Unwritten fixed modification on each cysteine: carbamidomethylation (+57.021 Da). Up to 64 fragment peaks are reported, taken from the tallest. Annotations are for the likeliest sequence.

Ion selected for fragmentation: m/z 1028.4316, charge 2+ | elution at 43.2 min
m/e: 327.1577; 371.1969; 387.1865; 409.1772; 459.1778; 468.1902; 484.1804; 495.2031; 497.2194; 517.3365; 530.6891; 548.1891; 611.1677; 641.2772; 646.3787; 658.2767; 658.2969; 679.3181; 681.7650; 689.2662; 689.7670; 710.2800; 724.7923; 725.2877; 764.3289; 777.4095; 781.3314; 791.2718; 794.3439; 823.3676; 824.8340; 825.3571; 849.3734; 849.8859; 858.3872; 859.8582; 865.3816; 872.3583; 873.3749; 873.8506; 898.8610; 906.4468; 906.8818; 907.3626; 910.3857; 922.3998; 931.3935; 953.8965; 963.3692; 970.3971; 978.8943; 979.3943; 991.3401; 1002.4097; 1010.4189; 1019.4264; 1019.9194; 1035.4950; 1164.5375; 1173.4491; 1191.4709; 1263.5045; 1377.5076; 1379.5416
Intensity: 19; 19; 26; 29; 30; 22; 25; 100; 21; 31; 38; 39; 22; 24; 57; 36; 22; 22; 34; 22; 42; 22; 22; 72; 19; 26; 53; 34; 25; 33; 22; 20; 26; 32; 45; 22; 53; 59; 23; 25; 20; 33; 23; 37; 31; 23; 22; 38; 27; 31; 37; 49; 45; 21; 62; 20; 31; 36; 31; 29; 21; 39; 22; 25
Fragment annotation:
495.20  y5
679.32  y7 +AL
794.34  y8 +D
865.38  y9 +A
548.19  b4
791.27  b6 +NE
991.34  b8 +AE
1191.47  b10 +SI
1377.51  b12 +AD
689.27  b12^2
724.79  b13^2 +A
781.33  b14^2 +L
824.83  b15^2 +S
764.33  b7-H3PO4
530.69  b9-H2O^2
1173.45  b10-H2O
1164.54  b11-H3PO4
859.86  b16-NH3^2
910.39  b17-NH3^2
953.90  b18-NH3^2
1019.43  precursor-H2O^2
1019.92  precursor-NH3^2
387.19  int. SIAD
Sequence: KHS[+79.9663]DNEAESIADALSSTSN - 0.98
Monoisotopic mass: 2054.8430 Da | Error: +2.8 ppm | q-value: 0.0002 | Source protein: PHD finger protein 3 (PHF3, Q92576) | Location: 1146-1164 | Protein's organism: Homo sapiens | Observed mass: 2054.849 Da | Termini: one end was not made by the enzyme | Residues the ladder does not order: K1-D4, N5-E6, A7-E8, S9-I10, S16-N19

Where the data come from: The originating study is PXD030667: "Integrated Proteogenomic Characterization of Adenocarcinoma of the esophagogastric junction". Source organism: Homo sapiens. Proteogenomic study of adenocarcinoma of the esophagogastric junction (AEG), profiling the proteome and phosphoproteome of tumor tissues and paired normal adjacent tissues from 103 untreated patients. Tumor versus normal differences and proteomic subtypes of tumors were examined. The protease here was trypsin. Spectra from autoflex.